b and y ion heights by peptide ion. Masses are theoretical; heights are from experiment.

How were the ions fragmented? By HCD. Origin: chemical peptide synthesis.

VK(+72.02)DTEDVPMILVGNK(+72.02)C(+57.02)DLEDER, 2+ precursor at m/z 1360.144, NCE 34
175.119;384 (y1)
300.192;656 (b2)
304.162;999 (y2)
415.219;522 (b3)
419.188;167 (y3)
516.266;177 (b4)
548.231;165 (y4)
645.309;117 (b5)
661.315;500 (y5)
760.336;606 (b6)
776.342;148 (y6)
859.404;244 (b7)
1307.553;105 (y10)

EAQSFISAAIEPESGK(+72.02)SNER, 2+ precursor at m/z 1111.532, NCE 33
175.119;85 (y1)
201.087;24 (b2)
304.162;29 (y2)
329.146;72 (b3)
416.178;27 (b4)
418.204;23 (y3)
505.237;70 (y4)
563.246;71 (b5)
659.318;24 (y11²⁺)
676.330;26 (b6)
705.353;28 (y5)
762.374;57 (y6)
763.362;26 (b7)
834.399;15 (b8)
849.406;169 (y7)
905.436;46 (b9)
978.449;16 (y8)
1018.520;16 (b10)
1075.501;999 (y9)
1204.544;458 (y10)
1317.628;335 (y11)
1388.665;371 (y12)
1459.702;193 (y13)
1460.690;125 (b14)
1546.734;514 (y14)
1659.818;153 (y15)
1806.887;29 (y16)
1893.919;30 (y17)

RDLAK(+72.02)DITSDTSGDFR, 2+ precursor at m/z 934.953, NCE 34
175.119;119 (y1)
272.135;77 (b2)
322.187;999 (y2)
385.219;10 (b3)
456.257;21 (b4)
493.269;9 (b8²⁺)
494.236;12 (y4)
581.268;19 (y5)
656.373;38 (b5)
682.315;263 (y6)
771.400;302 (b6)
797.342;14 (y7)
884.374;17 (y8)
884.484;45 (b7)
985.422;44 (y9)
985.531;26 (b8)
1072.563;24 (b9)
1098.506;182 (y10)
1187.590;296 (b10)
1213.533;34 (y11)
1288.638;16 (b11)
1375.670;9 (b12)
1413.649;24 (y12)
1432.691;19 (b13)
1484.686;16 (y13)
1547.718;553 (b14)
1597.770;39 (y14)
1694.787;14 (b15)
1712.797;48 (y15)

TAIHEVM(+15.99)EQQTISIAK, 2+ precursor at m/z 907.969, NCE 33
147.113;492 (y1)
173.092;243 (b2)
218.150;955 (y2)
331.234;441 (y3)
418.266;999 (y4)
423.235;547 (b4)
552.278;897 (b5)
592.274;235 (b10²⁺)
632.398;170 (y6)
642.798;182 (b11²⁺)
651.346;567 (b6)
765.385;906 (y13²⁺)
798.381;253 (b7)
799.398;174 (b14²⁺)
927.424;294 (b8)
1017.557;286 (y9)
1055.483;281 (b9)
1164.593;362 (y10)
1183.541;290 (b10)
1263.661;405 (y11)
1392.704;335 (y12)

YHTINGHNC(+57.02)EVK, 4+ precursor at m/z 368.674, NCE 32
147.113;808 (y1)
201.592;24 (b3²⁺)
246.181;697 (y2)
268.131;22 (y4²⁺)
301.130;999 (b2)
315.156;54 (b5²⁺)
319.812;16 (y8³⁺)
375.224;38 (y3)
393.682;198 (y6²⁺)
402.177;603 (b3)
412.196;9 (b7²⁺)
422.193;294 (y7²⁺)
436.875;47 (y11³⁺)
479.214;766 (y8²⁺)
515.261;29 (b4)
535.254;294 (y4)
586.280;19 (y10²⁺)
649.297;250 (y5)
786.356;6 (y6)
843.378;24 (y7)
937.427;5 (b8)

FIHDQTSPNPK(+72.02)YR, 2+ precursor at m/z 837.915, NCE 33
175.119;204 (y1)
338.182;56 (y2)
398.219;434 (b3)
513.246;186 (b4)
538.298;21 (y3)
635.351;245 (y4)
641.304;121 (b5)
707.839;990 (y11²⁺)
742.352;76 (b6)
749.394;45 (y5)
764.381;65 (y12²⁺)
829.384;112 (b7)
846.447;645 (y6)
933.479;504 (y7)
1034.526;597 (y8)
1040.480;67 (b9)
1162.585;617 (y9)
1277.612;999 (y10)
1414.671;239 (y11)
1500.712;23 (b12)

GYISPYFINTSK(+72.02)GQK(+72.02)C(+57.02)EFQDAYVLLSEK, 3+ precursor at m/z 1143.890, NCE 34
147.113;283 (y1)
221.092;352 (b2)
276.155;171 (y2)
334.176;340 (b3)
363.187;999 (y3)
421.208;246 (b4)
476.271;610 (y4)
518.261;55 (b5)
589.356;831 (y5)
681.324;55 (b6)
688.424;428 (y6)
828.393;163 (b7)
851.487;261 (y7)
922.524;257 (y8)
941.477;82 (b8)
1037.551;387 (y9)
1165.610;254 (y10)
1312.678;257 (y11)
1441.721;168 (y12)
1443.715;58 (b12)